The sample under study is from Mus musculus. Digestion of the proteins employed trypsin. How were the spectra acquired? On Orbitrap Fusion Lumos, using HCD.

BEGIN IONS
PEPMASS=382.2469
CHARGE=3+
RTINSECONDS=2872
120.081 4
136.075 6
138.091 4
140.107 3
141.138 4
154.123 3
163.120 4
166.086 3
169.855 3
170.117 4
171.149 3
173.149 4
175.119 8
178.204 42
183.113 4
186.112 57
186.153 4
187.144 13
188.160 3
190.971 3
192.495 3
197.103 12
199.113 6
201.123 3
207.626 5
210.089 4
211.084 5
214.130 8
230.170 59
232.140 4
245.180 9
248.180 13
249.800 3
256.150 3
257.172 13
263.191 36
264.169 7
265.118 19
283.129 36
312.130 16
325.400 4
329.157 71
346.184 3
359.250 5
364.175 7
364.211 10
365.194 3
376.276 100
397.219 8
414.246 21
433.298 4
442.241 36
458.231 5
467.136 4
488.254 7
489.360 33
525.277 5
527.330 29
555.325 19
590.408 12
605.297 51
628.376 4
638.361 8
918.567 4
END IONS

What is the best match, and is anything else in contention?
* GRDLLTLK(+229.16)	confident

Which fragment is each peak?
197.10 b2-NH3
214.13 b2
230.17 cleaved tag
245.18 y2 2+
312.13 b3-NH3
329.16 b3
359.25 y1-NH3
376.28 y1
414.25 a4
442.24 b4
489.36 y2
527.33 a5
555.33 b5
590.41 y3
638.36 b6-H2O

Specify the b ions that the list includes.
b2, b3, b4 and b5.

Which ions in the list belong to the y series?
y1, y2 and y3.